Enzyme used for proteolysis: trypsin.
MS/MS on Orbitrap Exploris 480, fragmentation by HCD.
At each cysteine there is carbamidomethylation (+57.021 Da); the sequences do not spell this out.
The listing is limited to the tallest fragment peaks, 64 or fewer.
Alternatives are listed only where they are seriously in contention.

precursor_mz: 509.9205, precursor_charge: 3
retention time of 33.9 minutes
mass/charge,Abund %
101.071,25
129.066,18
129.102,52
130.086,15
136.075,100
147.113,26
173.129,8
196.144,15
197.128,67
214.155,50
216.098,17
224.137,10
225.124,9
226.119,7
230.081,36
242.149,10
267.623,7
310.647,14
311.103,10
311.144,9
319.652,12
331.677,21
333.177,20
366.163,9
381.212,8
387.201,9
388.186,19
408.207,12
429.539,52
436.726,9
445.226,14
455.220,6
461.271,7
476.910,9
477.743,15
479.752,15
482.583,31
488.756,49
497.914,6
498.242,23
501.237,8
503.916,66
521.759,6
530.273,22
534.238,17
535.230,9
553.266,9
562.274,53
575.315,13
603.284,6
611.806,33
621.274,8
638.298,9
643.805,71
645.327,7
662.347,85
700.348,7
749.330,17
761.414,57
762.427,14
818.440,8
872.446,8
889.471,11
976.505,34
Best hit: QIYM[Oxidation]SQVSNKGEK
Estimated confidence: very high, 99%
Monoisotopic mass: 1526.7399 Da | Precursor mass error: -0.1 ppm | Intensity explained: 73% | Bond coverage: 11 of 12 | Observed mass: 1526.740 Da
Assignments: 147.113 -> y1 | 333.177 -> y3 | 461.271 -> y4 | 575.315 -> y5 | 662.347 -> y6 | 331.677 -> y6(2+) | 761.414 -> y7 | 381.212 -> y7(2+) | 889.471 -> y8 | 976.505 -> y9 | 488.756 -> y9(2+) | 562.274 -> y10(2+) | 643.805 -> y11(2+) | 429.539 -> y11(3+) | 700.348 -> y12(2+) | 242.149 -> b2 | 129.102 -> y1-18 | 130.086 -> y1-17 | 645.327 -> y6-17 | 872.446 -> y8-17 | 436.726 -> y8-17(2+) | 479.752 -> y9-18(2+) | 530.273 -> y10-64(2+) | 553.266 -> y10-18(2+) | 611.806 -> y11-64(2+) | 224.137 -> b2-18 | 225.124 -> b2-17 | 387.201 -> b3-18 | 388.186 -> b3-17 | 534.238 -> b4-18 | 621.274 -> b5-18 | 749.330 -> b6-18 | 101.071 -> a1 | 214.155 -> a2 | 503.916 -> prec-18(3+) | 216.098 -> internal SQ | 311.103 -> internal YM[Oxidation] | 136.075 -> immonium Y